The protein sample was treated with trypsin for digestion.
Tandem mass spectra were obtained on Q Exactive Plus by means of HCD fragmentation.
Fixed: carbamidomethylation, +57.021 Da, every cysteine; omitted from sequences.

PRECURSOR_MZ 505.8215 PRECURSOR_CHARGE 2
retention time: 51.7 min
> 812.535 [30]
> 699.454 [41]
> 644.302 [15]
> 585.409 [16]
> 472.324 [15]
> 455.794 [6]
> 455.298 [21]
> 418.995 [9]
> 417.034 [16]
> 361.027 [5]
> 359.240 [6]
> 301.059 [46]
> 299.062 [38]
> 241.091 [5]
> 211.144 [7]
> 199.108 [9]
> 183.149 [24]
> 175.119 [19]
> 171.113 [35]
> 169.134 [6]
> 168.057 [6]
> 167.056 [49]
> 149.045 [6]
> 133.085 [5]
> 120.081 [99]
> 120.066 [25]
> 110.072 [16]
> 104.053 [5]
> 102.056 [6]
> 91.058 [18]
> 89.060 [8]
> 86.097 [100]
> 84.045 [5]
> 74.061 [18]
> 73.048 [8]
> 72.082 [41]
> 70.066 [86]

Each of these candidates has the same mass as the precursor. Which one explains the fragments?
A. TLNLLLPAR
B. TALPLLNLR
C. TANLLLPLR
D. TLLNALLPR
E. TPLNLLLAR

E, namely TPLNLLLAR. Matched b and y fragment ions: 2 for A, 2 for B, 2 for C, 2 for D and 8 for E.

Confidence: 0.99
Assignments:
mz,ion
70.066,immonium P
74.061,a1
86.097,immonium L/I
171.113,a2
175.119,y1
183.149,internal PL-28
199.108,b2
211.144,internal PL
359.240,y3
455.298,y8(2+)
472.324,y4
585.409,y5
699.454,y6
812.535,y7